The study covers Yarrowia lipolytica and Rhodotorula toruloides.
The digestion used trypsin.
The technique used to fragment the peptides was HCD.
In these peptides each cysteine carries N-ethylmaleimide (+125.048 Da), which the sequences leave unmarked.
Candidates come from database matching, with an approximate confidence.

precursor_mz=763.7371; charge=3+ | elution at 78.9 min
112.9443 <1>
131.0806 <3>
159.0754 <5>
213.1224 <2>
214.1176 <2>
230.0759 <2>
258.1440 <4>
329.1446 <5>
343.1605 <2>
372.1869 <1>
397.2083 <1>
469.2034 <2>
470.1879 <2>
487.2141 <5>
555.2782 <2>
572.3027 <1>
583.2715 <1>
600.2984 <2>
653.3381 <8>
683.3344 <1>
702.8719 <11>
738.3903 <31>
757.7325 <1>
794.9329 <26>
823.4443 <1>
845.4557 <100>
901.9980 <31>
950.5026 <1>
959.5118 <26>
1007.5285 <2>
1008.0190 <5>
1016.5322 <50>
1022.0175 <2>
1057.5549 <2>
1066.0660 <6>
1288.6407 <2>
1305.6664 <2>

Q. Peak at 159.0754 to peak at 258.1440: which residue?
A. A difference of 99.0686 is observed; it matches valine (V), residue mass 99.0684.

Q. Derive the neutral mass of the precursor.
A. Evaluating 3 × (m/z − 1.00728) gives 2288.189 Da.

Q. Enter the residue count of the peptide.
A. Residue count: 20.

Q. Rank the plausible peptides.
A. SAVNDITIAVPVWYTEAQRR (prob. 0.99)

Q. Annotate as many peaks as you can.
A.
131.0806	a2
159.0754	b2
214.1176	internal VN
230.0759	internal ND
258.1440	b3
329.1446	internal VND
343.1605	internal NDI
372.1869	b4
469.2034	b5-H2O
470.1879	b5-NH3
487.2141	b5
555.2782	y8++
572.3027	a6
583.2715	b6-NH3
600.2984	b6
653.3381	y10++
683.3344	b7-H2O
702.8719	y11++
738.3903	y12++
757.7325	parent-H2O+++
794.9329	y13++
845.4557	y14++
901.9980	y15++
950.5026	y16-H2O++
959.5118	y16++
1007.5285	y17-H2O++
1008.0190	y17-NH3++
1016.5322	y17++
1057.5549	y18-NH3++
1066.0660	y18++
1288.6407	y10-NH3
1305.6664	y10

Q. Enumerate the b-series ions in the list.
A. b2, b3, b4, b5 and b6.